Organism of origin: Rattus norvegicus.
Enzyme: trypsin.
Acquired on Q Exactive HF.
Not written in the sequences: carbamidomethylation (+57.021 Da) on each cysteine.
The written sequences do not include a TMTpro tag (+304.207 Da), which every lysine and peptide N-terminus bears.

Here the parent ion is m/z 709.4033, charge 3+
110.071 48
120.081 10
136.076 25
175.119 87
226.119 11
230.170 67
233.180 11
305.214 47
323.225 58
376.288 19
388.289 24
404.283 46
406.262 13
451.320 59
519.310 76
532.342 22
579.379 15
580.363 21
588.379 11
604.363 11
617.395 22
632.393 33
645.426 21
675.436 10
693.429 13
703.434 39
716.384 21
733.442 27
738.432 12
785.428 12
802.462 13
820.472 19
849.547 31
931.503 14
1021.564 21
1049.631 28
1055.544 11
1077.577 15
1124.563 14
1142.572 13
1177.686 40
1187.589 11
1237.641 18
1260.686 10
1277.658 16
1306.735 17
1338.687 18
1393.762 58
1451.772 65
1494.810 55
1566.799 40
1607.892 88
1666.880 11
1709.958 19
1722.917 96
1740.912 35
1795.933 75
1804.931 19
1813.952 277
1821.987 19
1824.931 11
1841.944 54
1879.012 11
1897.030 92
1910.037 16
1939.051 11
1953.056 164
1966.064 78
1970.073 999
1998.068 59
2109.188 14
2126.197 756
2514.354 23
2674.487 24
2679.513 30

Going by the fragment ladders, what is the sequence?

The precursor m/z of 709.4033 at charge 3+ translates to a neutral mass of 2125.188 Da.

y series, C-terminal residue first, counted from water plus a proton (19.018):
y1 175.119: +156.101 = R
y? 849.547: +674.428 = an unread stretch
y? 1049.631: +200.084 = a mass that would fit A + E
y? 1177.686: +128.055 = Q
y? 1306.735: +129.049 = E
y? 1393.762: +87.027 = S
y? 1494.810: +101.048 = T
y? 1607.892: +113.082 = L/I
y? 1722.917: +115.025 = D
How far from the last y ion to MH+? 403.28 = V with the terminal +304.21

For the b series, read from the N-terminus and start from a proton (1.007):
b1 404.283: +403.276 = V with the terminal +304.21
b2 519.310: +115.027 = D
b3 632.393: +113.083 = L/I
b4 733.442: +101.049 = T
b5 820.472: +87.030 = S
b7 1077.577: +257.105 = a mass that would fit A + W, or E + Q
b9 1277.658: +200.081 = a mass that would fit A + E
b10 1709.958: +432.300 = K(+304.21)
From the end of the b ladder to the whole peptide (MH+, less water): 398.23 = an unread stretch

The complement of y 175.119 lies 242.13 from b 1709.958: a mass that would fit E + L/I

That gives VDLTSEQ<gap 200.081>K<gap 242.13>R; these steps do not settle the rest. Leu and Ile weigh the same, so both are written L.

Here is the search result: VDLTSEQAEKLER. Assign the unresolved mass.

AE accounts for the 200.081 gap (calc. 200.080).
LE accounts for the 242.13 gap (calc. 242.127).
Its calculated mass is 2125.188 Da, and the precursor gives 2125.188.

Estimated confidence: 0.99
Fragment ions: 175.12 -> y1; 305.21 -> intact tag; 376.29 -> a1; 404.28 -> b1; 519.31 -> b2; 632.39 -> b3; 733.44 -> b4; 802.46 -> b5-H2O; 820.47 -> b5; 849.55 -> y4; 931.50 -> b6-H2O; 1049.63 -> y6; 1077.58 -> b7; 1177.69 -> y7; 1277.66 -> b9; 1306.74 -> y8; 1393.76 -> y9; 1494.81 -> y10; 1607.89 -> y11; 1709.96 -> b10; 1722.92 -> y12; 2126.20 -> prec